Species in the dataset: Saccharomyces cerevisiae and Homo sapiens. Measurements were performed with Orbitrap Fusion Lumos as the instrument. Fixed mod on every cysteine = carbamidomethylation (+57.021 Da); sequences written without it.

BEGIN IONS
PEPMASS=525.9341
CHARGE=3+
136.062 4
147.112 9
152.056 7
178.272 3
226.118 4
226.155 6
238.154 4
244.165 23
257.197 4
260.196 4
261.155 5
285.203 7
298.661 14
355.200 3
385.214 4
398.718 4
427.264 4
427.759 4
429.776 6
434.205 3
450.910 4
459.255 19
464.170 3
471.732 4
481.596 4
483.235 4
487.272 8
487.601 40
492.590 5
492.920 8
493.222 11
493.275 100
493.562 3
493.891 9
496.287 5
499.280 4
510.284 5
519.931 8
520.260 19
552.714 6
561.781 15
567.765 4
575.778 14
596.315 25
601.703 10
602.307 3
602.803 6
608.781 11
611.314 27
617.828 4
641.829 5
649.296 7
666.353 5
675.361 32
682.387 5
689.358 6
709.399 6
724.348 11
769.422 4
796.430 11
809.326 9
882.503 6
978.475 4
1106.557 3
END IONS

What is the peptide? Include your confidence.
KKVS(ph)QESLHSQPK 99%

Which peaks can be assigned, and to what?
y1 at 147.112; internal-QP at 226.118; y2-H2O at 226.155; y2 at 244.165; b2 at 257.197; y5 2+ at 298.661; y6 2+ at 355.200; b7-H3PO4 2+ at 385.214; y7 2+ at 398.718; b7 2+ at 434.205; y4 at 459.255; y12 3+ at 483.235; precursor-H3PO4 3+ at 493.275; b9-H3PO4 2+ at 510.284; precursor-H2O 3+ at 519.931; precursor-NH3 3+ at 520.260; y10-H3PO4 2+ at 561.781; y5 at 596.315; y11-H3PO4 2+ at 611.314; b11-H3PO4 2+ at 617.828; b12-H3PO4 2+ at 666.353; y12-H3PO4 2+ at 675.361; b6-H3PO4 at 682.387; y6 at 709.399; y12 2+ at 724.348; b7-H3PO4 at 769.422; y7 at 796.430; b8-H3PO4 at 882.503